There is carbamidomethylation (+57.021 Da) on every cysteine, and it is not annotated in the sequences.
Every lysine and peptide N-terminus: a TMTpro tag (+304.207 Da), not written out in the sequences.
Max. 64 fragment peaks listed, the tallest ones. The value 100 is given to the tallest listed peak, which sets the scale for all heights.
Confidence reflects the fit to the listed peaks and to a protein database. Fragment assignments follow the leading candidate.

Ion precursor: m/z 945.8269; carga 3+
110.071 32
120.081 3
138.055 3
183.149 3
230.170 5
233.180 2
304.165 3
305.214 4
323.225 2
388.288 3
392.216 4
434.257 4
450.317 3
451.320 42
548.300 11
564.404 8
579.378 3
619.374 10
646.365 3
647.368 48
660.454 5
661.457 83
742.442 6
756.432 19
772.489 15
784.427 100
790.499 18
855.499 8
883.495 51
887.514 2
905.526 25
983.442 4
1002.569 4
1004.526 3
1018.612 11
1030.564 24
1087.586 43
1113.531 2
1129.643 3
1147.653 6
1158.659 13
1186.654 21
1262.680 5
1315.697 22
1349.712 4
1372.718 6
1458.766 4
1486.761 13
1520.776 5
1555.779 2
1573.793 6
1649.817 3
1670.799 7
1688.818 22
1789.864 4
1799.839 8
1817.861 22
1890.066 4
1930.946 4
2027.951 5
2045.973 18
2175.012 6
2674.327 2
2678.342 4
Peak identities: y1 +K (451.320), y2 +I (564.404), y3 +P (661.457), y4 +E (790.499), y5 +D (905.526), y6 +L (1018.612), y7 +E (1147.653), y8 +D (1262.680), y9 +S (1349.712), y11 +GN (1520.776), y12 +E (1649.817), b1 +E (434.257), b2 +N (548.300), b3 +V (647.368), b4 +H (784.427), b5 +V (883.495), b6 +F (1030.564), b7 +G (1087.586), b8 +V (1186.654), b9 +E (1315.697), b10 +G (1372.718), b11 +N (1486.761), b12 +S (1573.793), b13 +D (1688.818), b14 +E (1817.861), b15 +L (1930.946), b16 +D (2045.973), b17 +E (2175.012), y4-H2O (772.489), y5-H2O (887.514), y7-H2O (1129.643), b12-H2O (1555.779), b13-H2O (1670.799), b14-H2O (1799.839), b16-H2O (2027.951), a3 (619.374), a4 (756.432), a5 (855.499), a6 (1002.569), a8 (1158.659), a11 (1458.766), a14 (1789.864), int VFG (304.165), imm H (110.071), imm F (120.081), whole tag (305.214)
Match: ENVHVFGVEGNSDELDEPIK (prob. 99%)
Formula: C112[13C]14H197N27[15N]4O42
Calculated monoisotopic mass: 2834.4583 Da
Precursor error: +0.2 ppm
Cleavages seen: 19 of 19
From protein: Threonine synthase-like 2 (Thnsl2, Q5M7T9)
Protein positions: 184-203
Measured neutral mass: 2834.459 Da
Order not fixed by the main ion series: none

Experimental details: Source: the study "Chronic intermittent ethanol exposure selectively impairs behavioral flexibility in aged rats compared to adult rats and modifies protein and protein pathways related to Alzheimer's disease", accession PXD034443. Material from Rattus norvegicus was analysed. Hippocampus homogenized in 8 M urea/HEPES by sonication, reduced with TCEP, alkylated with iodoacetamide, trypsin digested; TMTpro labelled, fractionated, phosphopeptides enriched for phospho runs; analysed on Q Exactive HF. Sample details: material: hippocampus; time: young adult (8 weeks old at start); tmt mix: ethanol gavage and water gavage rats; fraction: 13. Proteolysis: trypsin. The measurements were made on Q Exactive HF.